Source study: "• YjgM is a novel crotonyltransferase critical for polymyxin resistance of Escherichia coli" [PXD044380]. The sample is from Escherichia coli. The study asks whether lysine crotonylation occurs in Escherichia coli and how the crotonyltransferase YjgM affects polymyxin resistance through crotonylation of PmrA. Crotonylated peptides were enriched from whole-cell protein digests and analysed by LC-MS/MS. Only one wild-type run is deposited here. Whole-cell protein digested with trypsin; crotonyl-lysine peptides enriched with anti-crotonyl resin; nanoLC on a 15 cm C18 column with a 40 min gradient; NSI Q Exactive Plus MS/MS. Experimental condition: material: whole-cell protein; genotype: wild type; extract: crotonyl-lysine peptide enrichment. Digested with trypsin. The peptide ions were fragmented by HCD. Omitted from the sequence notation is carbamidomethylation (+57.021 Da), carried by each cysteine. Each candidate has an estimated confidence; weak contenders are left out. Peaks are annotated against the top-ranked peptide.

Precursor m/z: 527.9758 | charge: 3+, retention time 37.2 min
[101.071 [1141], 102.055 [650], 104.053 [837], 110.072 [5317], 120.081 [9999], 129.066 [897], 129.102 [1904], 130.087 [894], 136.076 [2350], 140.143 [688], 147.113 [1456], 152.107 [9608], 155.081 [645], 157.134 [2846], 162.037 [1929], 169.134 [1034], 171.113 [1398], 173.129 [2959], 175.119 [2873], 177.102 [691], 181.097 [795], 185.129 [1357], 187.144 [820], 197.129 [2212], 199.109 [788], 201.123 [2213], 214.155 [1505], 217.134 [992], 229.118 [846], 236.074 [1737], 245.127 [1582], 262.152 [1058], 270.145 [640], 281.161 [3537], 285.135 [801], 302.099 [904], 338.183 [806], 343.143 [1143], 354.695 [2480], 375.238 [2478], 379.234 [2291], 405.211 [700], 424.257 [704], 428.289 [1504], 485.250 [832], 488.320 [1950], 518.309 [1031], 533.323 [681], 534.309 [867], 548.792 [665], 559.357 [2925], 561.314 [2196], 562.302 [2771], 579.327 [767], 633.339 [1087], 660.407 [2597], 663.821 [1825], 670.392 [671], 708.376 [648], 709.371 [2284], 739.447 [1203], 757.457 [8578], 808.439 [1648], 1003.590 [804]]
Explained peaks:
m/z 101.071: a1
m/z 110.072: imm H
m/z 120.081: imm F
m/z 157.134: int. AI-CO
m/z 169.134: int. VP-CO
m/z 171.113: int. PT-CO
m/z 173.129: int. IS-CO
m/z 175.119: y1
m/z 181.097: int. PT-H2O
m/z 185.129: int. AI
m/z 197.129: int. VP
m/z 199.109: int. PT
m/z 201.123: int. IS
m/z 214.155: a2
m/z 245.127: y2-NH3
m/z 262.152: y2
m/z 270.145: int. PTA
m/z 281.161: b5-H2O++
m/z 285.135: int. HF
m/z 338.183: int. SLH
m/z 354.695: b6-H2O++
m/z 375.238: y3
m/z 379.234: y7++
m/z 424.257: b4-H2O
m/z 485.250: int. SLHF
m/z 488.320: y4
m/z 559.357: y5
m/z 561.314: b5-H2O
m/z 562.302: b5-NH3
m/z 579.327: b5
m/z 660.407: y6
m/z 709.371: b6-NH3
m/z 739.447: y7-H2O
m/z 757.457: y7
m/z 808.439: b7-NH3
m/z 1003.590: y9
Best match: QISLHFVPTAILSR
Estimated probability: 99%
Close rivals: none
Bonds covered: 8 of 13; Protein's organism: Escherichia coli